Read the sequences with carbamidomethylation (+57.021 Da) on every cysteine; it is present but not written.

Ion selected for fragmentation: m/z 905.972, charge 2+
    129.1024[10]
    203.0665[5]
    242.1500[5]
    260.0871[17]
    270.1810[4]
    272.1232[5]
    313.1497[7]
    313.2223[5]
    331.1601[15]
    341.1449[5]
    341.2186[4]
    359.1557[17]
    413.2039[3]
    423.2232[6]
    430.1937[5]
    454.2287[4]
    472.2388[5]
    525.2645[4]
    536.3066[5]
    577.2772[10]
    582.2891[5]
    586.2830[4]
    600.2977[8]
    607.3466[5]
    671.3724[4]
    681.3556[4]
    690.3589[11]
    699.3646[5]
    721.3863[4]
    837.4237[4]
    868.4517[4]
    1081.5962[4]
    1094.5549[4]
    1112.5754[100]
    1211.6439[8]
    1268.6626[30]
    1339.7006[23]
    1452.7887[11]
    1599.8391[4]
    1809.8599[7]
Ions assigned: 423.2232 (y(3) +FEK) | 536.3066 (y(4) +I) | 607.3466 (y(5) +A) | 721.3863 (y(6) +N) | 868.4517 (y(7) +F) | 1112.5754 (y(9) +PF) | 1211.6439 (y(10) +V) | 1268.6626 (y(11) +G) | 1339.7006 (y(12) +A) | 1452.7887 (y(13) +L) | 203.0665 (b(2) +SD) | 260.0871 (b(3) +G) | 359.1557 (b(4) +V) | 472.2388 (b(5) +L) | 600.2977 (b(7) +AG) | 699.3646 (b(8) +V) | 129.1024 (y(1)-H2O) | 1094.5549 (y(9)-H2O) | 341.1449 (b(4)-H2O) | 454.2287 (b(5)-H2O) | 525.2645 (b(6)-H2O) | 582.2891 (b(7)-H2O) | 681.3556 (b(8)-H2O) | 331.1601 (a(4)) | 671.3724 (a(8)) | 242.1500 (internal-LAG) | 270.1810 (internal-GVL) | 272.1232 (internal-DGV) | 341.2186 (internal-GVLA) | 577.2772 (internal-PFFNA) | 690.3589 (internal-PFFNAI)
Possible sequences:
1. SDGVLAGVPFFNAIFEK (firm)
Modified residues: none
Monoisotopic mass: 1809.9301 Da
Intensity explained: 89%
Bond coverage: 12 of 16
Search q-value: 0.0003
Protein's organism: Nematostella vectensis
Order not shown by the fragments: S1-D2, P9-F10, F15-K17

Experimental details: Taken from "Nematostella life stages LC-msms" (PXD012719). Origin (species): Nematostella vectensis. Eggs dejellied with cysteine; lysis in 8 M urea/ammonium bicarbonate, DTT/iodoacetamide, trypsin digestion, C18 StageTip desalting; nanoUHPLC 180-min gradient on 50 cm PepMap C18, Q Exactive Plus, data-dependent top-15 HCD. The peptides come from proteins digested with trypsin. These are deconvoluted peaks, so an ion of higher charge, the precursor included, can appear at its 1+ m/z.